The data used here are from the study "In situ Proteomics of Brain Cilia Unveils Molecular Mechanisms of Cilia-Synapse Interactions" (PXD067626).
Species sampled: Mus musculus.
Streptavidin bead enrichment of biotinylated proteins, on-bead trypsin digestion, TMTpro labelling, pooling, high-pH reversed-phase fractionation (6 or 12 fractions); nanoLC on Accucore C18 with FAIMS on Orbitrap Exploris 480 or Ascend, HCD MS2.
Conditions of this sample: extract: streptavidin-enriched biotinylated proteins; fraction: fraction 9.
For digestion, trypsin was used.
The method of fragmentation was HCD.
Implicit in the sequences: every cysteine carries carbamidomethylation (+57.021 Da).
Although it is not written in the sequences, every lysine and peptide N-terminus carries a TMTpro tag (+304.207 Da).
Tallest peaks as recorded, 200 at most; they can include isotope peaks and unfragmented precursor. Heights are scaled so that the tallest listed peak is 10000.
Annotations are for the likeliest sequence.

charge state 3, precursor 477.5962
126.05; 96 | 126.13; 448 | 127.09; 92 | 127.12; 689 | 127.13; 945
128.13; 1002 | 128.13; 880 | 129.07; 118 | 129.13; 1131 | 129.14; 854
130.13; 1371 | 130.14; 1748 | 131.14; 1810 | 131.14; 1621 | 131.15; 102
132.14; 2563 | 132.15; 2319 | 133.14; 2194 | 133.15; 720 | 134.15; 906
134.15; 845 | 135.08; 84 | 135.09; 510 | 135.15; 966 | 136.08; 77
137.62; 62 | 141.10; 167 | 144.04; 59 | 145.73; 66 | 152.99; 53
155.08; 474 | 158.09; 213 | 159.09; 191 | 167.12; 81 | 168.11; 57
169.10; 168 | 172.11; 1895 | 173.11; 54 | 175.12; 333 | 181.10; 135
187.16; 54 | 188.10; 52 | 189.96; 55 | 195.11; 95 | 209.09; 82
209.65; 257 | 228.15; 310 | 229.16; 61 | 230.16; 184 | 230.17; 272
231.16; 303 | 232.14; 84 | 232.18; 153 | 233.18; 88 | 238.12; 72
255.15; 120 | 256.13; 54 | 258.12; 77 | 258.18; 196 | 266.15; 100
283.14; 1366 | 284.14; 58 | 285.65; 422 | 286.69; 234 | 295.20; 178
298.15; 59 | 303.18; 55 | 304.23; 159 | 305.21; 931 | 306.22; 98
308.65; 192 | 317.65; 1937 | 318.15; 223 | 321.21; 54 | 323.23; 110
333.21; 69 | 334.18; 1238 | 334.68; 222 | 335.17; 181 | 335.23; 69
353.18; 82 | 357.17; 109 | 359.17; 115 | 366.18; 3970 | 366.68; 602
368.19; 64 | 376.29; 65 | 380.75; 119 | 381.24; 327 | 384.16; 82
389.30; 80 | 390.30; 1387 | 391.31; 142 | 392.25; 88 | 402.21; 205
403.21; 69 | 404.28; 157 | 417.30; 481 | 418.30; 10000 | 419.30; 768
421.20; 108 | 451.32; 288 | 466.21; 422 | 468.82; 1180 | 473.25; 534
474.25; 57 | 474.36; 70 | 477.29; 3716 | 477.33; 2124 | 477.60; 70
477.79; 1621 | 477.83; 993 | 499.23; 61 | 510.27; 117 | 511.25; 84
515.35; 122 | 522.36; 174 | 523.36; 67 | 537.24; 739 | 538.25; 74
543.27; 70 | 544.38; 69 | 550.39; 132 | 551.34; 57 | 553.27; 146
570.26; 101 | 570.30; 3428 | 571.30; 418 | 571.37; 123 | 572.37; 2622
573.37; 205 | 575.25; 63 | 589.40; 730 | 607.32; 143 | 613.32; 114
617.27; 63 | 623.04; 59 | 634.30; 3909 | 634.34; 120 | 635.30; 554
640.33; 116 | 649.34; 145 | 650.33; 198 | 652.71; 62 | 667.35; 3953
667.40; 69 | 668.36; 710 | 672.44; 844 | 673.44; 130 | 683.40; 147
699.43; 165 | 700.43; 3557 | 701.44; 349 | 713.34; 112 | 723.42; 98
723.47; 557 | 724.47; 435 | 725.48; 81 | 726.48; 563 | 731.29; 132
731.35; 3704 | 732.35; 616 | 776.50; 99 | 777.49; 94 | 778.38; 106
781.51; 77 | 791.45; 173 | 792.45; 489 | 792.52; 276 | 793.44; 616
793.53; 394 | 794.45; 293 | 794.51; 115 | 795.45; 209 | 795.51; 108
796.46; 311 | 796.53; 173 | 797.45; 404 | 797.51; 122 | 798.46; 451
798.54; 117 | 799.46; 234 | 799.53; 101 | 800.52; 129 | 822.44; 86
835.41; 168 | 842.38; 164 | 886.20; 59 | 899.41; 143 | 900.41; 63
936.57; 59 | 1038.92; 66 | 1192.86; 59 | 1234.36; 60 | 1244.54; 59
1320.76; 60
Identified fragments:
175.12	y1+ +R
232.14	y2+ +G
466.21	y4+ +SM(+15.99)
537.24	y5+ +A
634.30	y6+ +P
317.65	y6++
731.35	y7+ +P
366.18	y7++
418.30	b1+ +L
515.35	b2+ +P
572.37	b3+ +G
700.43	b4+ +Q
158.09	y1-NH3+
402.21	y4-CH4SO+
473.25	y5-CH4SO+
570.30	y6-CH4SO+
617.27	y6-NH3+
285.65	y6-CH4SO++
308.65	y6-H2O++
667.35	y7-CH4SO+
713.34	y7-H2O+
334.18	y7-CH4SO++
357.17	y7-H2O++
842.38	y8-NH3+
421.20	y8-H2O++
899.41	y9-NH3+
683.40	b4-NH3+
390.30	a1+
544.38	a3+
672.44	a4+
477.60	parent+++
127.09	int PG-CO
141.10	int PA-CO
155.08	int PG
167.12	int PP-CO
169.10	int PA
195.11	int PP
238.12	int PAS-H2O
256.13	int PAS
266.15	int PPA
283.14	int PGQ
353.18	int PPAS
305.21	whole tag
126.13	reporter ion
127.12	reporter ion
127.13	reporter ion
128.13	reporter ion
128.13	reporter ion
129.13	reporter ion
129.14	reporter ion
130.13	reporter ion
130.14	reporter ion
131.14	reporter ion
131.14	reporter ion
131.15	reporter ion
132.14	reporter ion
132.15	reporter ion
133.14	reporter ion
133.15	reporter ion
134.15	reporter ion
134.15	reporter ion
135.15	reporter ion
284.14	int PGQ iso1
306.22	whole tag iso1
318.15	y6++ iso1
334.68	y7-CH4SO++ iso1
366.68	y7++ iso1
391.31	a1+ iso1
403.21	y4-CH4SO+ iso1
419.30	b1+ iso1
474.25	y5-CH4SO+ iso1
538.25	y5+ iso1
571.30	y6-CH4SO+ iso1
573.37	b3+ iso1
635.30	y6+ iso1
668.36	y7-CH4SO+ iso1
673.44	a4+ iso1
701.44	b4+ iso1
732.35	y7+ iso1
900.41	y9-NH3+ iso1
Putative IDs: {"LPGQPPASM(+15.99)GR": "very strong, 99%"}
PTMs: oxidation on M9; Calculated mass: 1429.7672 Da; Matched intensity: 72%; Bonds covered: 9 of 10; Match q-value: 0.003